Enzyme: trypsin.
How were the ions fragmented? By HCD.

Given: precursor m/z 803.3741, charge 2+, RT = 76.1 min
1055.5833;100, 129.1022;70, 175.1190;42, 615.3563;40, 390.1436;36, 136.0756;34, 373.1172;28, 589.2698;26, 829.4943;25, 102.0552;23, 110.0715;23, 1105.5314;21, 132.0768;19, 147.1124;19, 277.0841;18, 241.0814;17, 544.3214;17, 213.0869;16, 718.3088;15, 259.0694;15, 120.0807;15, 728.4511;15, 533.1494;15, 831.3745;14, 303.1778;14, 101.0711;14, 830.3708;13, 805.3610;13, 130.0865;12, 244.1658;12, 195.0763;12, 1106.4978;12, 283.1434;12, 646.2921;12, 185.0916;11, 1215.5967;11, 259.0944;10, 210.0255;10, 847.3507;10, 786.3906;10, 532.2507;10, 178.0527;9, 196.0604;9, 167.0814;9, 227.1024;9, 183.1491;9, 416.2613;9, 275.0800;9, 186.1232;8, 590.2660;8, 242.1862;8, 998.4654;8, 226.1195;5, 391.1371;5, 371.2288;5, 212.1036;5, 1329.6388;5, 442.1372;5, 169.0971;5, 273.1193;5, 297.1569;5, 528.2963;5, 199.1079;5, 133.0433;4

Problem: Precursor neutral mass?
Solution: 1604.734 Da, i.e. (m/z − 1.00728) × 2.

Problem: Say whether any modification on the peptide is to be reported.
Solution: Yes, this peptide carries oxidation on M2 and carbamidomethylation on C4.

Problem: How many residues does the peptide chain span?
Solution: It contains 13 residues.

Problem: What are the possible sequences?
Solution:
1. EM(+15.99)NC(+57.02)PETIAQIQR 99%

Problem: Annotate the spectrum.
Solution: 101.0711 imm(Q), 102.0552 a1, 133.0433 imm(C(cam)), 175.1190 y1, 213.0869 b2-CH4SO, 277.0841 b2, 303.1778 y2, 373.1172 b3-H2O, 416.2613 y3, 528.2963 y9(2+), 533.1494 b4-H2O, 544.3214 y4, 615.3563 y5, 829.4943 y7, 1055.5833 y9

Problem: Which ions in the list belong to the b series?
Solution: b2.

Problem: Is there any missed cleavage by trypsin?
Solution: No.

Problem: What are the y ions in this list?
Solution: y1, y2, y3, y4, y5, y7 and y9.

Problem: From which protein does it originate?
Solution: Protein O-glucosyltransferase 2 (POGLUT2, Q6UW63), residues 150 to 162.